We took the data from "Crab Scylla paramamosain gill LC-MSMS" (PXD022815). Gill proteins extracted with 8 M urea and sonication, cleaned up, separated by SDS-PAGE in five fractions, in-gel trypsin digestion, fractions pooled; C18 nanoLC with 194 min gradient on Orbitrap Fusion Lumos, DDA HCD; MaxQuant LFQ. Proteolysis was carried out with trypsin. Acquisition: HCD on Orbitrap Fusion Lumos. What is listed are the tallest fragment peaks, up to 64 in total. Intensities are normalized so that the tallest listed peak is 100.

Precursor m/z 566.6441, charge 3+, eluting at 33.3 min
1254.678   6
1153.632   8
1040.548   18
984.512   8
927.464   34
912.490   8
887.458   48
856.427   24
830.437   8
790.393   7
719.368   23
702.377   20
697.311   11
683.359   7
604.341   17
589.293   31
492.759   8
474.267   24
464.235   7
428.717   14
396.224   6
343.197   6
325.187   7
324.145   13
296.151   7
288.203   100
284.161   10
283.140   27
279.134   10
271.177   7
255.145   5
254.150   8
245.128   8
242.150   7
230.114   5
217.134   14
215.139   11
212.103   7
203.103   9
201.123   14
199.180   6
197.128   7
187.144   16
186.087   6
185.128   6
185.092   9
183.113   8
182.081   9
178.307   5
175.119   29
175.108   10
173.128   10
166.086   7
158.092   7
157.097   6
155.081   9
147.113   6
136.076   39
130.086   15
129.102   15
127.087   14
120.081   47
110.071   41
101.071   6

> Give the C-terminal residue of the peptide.
Arginine, symbol R.

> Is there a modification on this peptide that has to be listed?
None to report.

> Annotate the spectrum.
  175.119 y1
  288.203 y2
  604.341 y5
  719.368 y6
  856.427 y7
  428.717 y7++
  927.464 y8
  464.235 y8++
  1040.548 y9
  1153.632 y10
  1254.678 y11
  203.103 b2
  158.092 y1-NH3
  271.177 y2-NH3
  683.359 y12-NH3++
  185.092 b2-H2O
  175.108 a2
  325.187 int TIQ-H2O
  343.197 int TIQ
  101.071 Q immonium
  110.071 H immonium

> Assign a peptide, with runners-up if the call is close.
TTIQTLLAHDQSTLR, confident, 99%

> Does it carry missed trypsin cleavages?
None.

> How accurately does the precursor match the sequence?
The theoretical value, m/z 566.6442, yields a relative error of -0.2 ppm.

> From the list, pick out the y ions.
y1, y2, y5, y6, y7, y8, y9, y10 and y11.